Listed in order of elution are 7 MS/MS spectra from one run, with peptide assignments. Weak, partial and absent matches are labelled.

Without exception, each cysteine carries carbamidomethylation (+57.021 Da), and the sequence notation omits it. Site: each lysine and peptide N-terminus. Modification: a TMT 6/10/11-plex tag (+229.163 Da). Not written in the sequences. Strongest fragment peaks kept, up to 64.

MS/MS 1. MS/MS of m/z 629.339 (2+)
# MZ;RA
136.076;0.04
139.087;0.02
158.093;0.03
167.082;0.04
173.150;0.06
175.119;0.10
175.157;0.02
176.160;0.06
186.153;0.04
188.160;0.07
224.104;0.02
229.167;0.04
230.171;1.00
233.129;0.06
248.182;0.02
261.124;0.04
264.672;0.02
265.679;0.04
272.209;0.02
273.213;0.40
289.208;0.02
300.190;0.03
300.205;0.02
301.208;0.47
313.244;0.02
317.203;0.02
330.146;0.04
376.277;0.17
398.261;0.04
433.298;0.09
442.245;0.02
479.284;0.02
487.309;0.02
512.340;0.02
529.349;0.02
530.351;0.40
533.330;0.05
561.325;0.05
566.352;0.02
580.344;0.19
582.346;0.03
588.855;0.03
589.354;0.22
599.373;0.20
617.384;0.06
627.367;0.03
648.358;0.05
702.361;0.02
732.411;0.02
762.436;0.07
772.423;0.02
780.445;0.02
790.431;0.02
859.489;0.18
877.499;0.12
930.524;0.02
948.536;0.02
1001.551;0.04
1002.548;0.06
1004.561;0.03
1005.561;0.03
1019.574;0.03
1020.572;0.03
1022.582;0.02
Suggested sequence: APYS[+79.9663]PGK
Conf.: 0.99
Peak identities: 136.076 is immonium Y | 230.171 is tag ion | 233.129 is PY-CO internal | 261.124 is PY internal | 273.213 is a1 | 300.190 is y4-H3PO4 2+ | 301.208 is b1 | 376.277 is y1 | 398.261 is b2 | 433.298 is y2 | 512.340 is y3-H2O | 530.351 is y3 | 533.330 is a3 | 561.325 is b3 | 580.344 is precursor-H3PO4 2+ | 599.373 is y4-H3PO4 | 762.436 is y5-H3PO4 | 859.489 is y6-H3PO4

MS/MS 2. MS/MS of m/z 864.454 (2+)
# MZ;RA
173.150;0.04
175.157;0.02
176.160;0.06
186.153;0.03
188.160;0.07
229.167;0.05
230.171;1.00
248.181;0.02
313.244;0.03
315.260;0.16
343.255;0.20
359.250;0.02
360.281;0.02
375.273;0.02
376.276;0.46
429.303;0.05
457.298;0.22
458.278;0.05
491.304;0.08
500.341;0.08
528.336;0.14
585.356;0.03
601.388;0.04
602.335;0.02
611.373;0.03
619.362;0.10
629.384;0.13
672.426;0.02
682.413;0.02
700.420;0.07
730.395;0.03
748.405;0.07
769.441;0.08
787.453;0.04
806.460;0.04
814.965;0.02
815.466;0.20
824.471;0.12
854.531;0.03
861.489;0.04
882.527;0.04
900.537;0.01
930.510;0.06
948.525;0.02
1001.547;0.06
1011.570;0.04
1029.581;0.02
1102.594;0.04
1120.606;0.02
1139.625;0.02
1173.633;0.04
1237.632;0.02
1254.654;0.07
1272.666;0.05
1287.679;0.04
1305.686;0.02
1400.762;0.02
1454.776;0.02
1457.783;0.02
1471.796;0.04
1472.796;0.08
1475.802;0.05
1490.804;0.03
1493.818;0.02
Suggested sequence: LNATAS[+79.9663]LEQDK
Conf.: 0.99
Peak identities: 230.171 is tag ion | 315.260 is a1 | 343.255 is b1 | 359.250 is y1-NH3 | 376.276 is y1 | 429.303 is a2 | 457.298 is b2 | 491.304 is y2 | 500.341 is a3 | 528.336 is b3 | 601.388 is a4 | 602.335 is y3-NH3 | 611.373 is b4-H2O | 619.362 is y3 | 629.384 is b4 | 672.426 is a5 | 682.413 is b5-H2O | 700.420 is b5 | 730.395 is y4-H2O | 748.405 is y4 | 769.441 is b6-H3PO4 | 815.466 is precursor-H3PO4 2+ | 861.489 is y5 | 882.527 is b7-H3PO4 | 930.510 is y6-H3PO4 | 1001.547 is y7-H3PO4 | 1011.570 is b8-H3PO4 | 1102.594 is y8-H3PO4 | 1139.625 is b9-H3PO4 | 1173.633 is y9-H3PO4 | 1254.654 is b10-H3PO4 | 1287.679 is y10-H3PO4

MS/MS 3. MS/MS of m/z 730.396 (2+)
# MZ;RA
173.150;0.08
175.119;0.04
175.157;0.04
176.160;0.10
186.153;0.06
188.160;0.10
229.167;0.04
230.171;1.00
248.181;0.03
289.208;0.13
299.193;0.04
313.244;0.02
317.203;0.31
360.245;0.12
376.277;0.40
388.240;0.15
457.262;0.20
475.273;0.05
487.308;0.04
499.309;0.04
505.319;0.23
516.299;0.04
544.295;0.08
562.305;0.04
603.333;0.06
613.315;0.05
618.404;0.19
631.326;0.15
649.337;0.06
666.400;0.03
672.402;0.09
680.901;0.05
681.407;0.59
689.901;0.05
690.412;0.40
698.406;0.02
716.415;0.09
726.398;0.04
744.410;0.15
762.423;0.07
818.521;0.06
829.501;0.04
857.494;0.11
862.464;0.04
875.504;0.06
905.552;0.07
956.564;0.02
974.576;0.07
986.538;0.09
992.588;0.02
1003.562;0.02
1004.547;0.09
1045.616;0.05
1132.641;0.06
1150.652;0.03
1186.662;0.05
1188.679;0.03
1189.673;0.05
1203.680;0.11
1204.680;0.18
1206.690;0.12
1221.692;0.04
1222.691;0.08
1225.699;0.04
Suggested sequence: SAS[+79.9663]SSLLEK
Conf.: 0.45
Not ruled out: SASS[+79.9663]SLLEK 0.30; SASSS[+79.9663]LLEK 0.25
The site of the modification is ambiguous.
Peak identities, taking the likeliest candidate: 230.171 is tag ion | 289.208 is a1 | 317.203 is b1 | 360.245 is a2 | 376.277 is y1 | 388.240 is b2 | 457.262 is b3-H3PO4 | 487.308 is y2-H2O | 505.319 is y2 | 544.295 is b4-H3PO4 | 618.404 is y3 | 631.326 is b5-H3PO4 | 681.407 is precursor-H3PO4 2+ | 744.410 is b6-H3PO4 | 818.521 is y5 | 857.494 is b7-H3PO4 | 905.552 is y6 | 974.576 is y7-H3PO4 | 986.538 is b8-H3PO4 | 1045.616 is y8-H3PO4

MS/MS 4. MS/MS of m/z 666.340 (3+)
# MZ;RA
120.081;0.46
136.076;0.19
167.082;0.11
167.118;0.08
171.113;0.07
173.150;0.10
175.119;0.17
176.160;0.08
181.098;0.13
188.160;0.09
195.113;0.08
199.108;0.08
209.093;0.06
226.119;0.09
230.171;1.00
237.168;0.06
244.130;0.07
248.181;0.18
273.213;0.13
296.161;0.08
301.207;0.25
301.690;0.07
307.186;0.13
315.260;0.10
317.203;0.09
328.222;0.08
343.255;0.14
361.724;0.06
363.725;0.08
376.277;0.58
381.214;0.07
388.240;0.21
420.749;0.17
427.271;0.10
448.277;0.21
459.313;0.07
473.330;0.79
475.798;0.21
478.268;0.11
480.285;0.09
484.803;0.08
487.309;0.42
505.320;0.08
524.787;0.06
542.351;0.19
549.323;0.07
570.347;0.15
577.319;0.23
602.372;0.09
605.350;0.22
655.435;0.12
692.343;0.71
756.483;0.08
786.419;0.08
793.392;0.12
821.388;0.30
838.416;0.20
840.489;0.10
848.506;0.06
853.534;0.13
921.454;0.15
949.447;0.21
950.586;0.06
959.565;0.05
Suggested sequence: AFEDEQPPTLS[+79.9663]PK
Conf.: 0.99
Peak identities: 120.081 is immonium F | 167.118 is PP-CO internal | 171.113 is PT-CO internal | 181.098 is PT-H2O internal | 195.113 is PP internal | 199.108 is PT internal | 226.119 is QP internal | 230.171 is tag ion | 237.168 is y2 2+ | 273.213 is a1 | 296.161 is PPT internal | 301.207 is b1 | 328.222 is y4-H3PO4 2+ | 376.277 is y1 | 427.271 is y6-H3PO4 2+ | 448.277 is b2 | 473.330 is y2 | 475.798 is y7-H3PO4 2+ | 524.787 is y7 2+ | 542.351 is y3-H3PO4 | 549.323 is a3 | 577.319 is b3 | 655.435 is y4-H3PO4 | 692.343 is b4 | 756.483 is y5-H3PO4 | 793.392 is a5 | 821.388 is b5 | 853.534 is y6-H3PO4 | 921.454 is a6 | 949.447 is b6 | 950.586 is y7-H3PO4

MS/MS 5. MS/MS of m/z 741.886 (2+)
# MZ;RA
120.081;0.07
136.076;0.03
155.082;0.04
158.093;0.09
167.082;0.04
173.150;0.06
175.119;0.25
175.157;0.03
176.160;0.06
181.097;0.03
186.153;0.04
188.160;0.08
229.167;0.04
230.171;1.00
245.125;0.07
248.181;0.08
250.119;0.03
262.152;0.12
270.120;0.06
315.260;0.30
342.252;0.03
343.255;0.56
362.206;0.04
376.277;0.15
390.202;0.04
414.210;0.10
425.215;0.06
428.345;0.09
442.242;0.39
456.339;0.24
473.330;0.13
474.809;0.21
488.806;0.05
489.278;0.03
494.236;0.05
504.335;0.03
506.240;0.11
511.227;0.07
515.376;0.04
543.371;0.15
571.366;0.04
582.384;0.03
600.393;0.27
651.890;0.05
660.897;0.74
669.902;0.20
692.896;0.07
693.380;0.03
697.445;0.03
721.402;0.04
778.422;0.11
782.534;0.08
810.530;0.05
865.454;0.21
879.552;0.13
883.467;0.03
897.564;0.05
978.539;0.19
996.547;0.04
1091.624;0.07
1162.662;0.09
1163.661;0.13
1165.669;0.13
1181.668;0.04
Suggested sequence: LISGPLS[+79.9663]PM[+15.9949]SR
Conf.: 0.99
Peak identities: 158.093 is y1-NH3 | 175.119 is y1 | 230.171 is tag ion | 245.125 is y2-NH3 | 262.152 is y2 | 315.260 is a1 | 343.255 is b1 | 428.345 is a2 | 442.242 is y4-CH4SO | 456.339 is b2 | 506.240 is y4 | 515.376 is a3 | 543.371 is b3 | 582.384 is b4-H2O | 600.393 is b4 | 692.896 is precursor-H3PO4 2+ | 697.445 is b5 | 782.534 is a6 | 810.530 is b6 | 879.552 is b7-H3PO4

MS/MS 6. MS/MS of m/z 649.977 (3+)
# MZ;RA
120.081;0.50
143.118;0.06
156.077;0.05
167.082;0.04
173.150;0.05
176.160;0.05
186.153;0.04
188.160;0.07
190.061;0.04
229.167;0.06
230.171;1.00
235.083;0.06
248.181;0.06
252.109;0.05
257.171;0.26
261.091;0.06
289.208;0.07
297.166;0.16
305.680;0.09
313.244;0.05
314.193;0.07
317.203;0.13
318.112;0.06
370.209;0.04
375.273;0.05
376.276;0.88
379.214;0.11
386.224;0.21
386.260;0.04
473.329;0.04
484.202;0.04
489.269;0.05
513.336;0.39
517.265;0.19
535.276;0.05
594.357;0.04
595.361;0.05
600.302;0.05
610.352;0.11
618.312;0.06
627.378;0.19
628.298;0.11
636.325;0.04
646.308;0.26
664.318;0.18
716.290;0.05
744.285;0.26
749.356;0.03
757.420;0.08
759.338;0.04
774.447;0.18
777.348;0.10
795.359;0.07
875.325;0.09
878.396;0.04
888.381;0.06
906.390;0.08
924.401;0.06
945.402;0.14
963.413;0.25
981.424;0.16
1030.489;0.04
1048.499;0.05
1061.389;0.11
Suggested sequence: SS[+79.9663]MEMEGIFNHK
Conf.: 0.95
Peak identities: 120.081 is immonium F | 230.171 is tag ion | 252.109 is NH internal | 257.171 is y2 2+ | 261.091 is ME internal | 289.208 is a1 | 305.680 is y3-NH3 2+ | 314.193 is y3 2+ | 317.203 is b1 | 318.112 is MEG internal | 376.276 is y1 | 379.214 is y4-NH3 2+ | 386.224 is b2-H3PO4 | 484.202 is b2 | 513.336 is y2 | 517.265 is b3-H3PO4 | 610.352 is y3-NH3 | 627.378 is y3 | 646.308 is b4-H3PO4 | 716.290 is a4 | 744.285 is b4 | 757.420 is y4-NH3 | 774.447 is y4 | 777.348 is b5-H3PO4 | 875.325 is b5 | 906.390 is b6-H3PO4 | 963.413 is b7-H3PO4 | 1061.389 is b7

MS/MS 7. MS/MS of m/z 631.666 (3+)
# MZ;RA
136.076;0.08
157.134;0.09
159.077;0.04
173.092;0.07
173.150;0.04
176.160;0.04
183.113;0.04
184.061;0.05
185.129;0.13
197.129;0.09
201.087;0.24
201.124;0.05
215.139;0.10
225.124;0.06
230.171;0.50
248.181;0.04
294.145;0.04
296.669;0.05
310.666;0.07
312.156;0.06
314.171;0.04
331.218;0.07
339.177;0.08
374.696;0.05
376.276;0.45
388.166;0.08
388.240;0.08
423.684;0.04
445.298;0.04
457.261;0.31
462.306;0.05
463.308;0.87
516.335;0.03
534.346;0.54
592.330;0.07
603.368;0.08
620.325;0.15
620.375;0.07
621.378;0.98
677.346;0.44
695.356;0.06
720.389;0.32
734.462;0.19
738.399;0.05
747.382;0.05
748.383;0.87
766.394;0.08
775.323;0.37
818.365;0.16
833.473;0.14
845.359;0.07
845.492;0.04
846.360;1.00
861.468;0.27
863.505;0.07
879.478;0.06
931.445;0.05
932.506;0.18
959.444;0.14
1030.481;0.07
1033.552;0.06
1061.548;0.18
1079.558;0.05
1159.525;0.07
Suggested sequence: TGS[+79.9663]YGALAEISASK
Conf.: 0.99
Peak identities: 136.076 is immonium Y | 157.134 is AL-CO internal | 159.077 is SA internal | 173.092 is AE-CO internal | 183.113 is IS-H2O internal | 185.129 is AL internal | 201.087 is AE internal | 201.124 is IS internal | 230.171 is tag ion | 314.171 is LAE internal | 331.218 is b1 | 376.276 is y1 | 388.240 is b2 | 445.298 is y2-H2O | 457.261 is b3-H3PO4 | 463.308 is y2 | 516.335 is y3-H2O | 534.346 is y3 | 603.368 is y4-H2O | 620.325 is b4-H3PO4 | 621.378 is y4 | 677.346 is b5-H3PO4 | 734.462 is y5 | 748.383 is b6-H3PO4 | 775.323 is b5 | 818.365 is a6 | 845.492 is y6-H2O | 846.360 is b6 | 861.468 is b7-H3PO4 | 863.505 is y6 | 931.445 is a7 | 932.506 is b8-H3PO4 | 959.444 is b7 | 1030.481 is b8 | 1061.548 is b9-H3PO4 | 1159.525 is b9

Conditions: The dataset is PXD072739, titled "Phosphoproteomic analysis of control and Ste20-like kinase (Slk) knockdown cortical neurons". Species of origin: Mus musculus. Neurons lysed in SDS buffer with phosphatase inhibitors, lyophilized, trypsin digested, TMT10plex labelled, pooled, phosphopeptide enriched, fractionated by hydrophilic ion chromatography, analysed by nano LC-MS/MS on a Q Exactive. For digestion, trypsin was used. How were the spectra acquired? On Q Exactive, using HCD.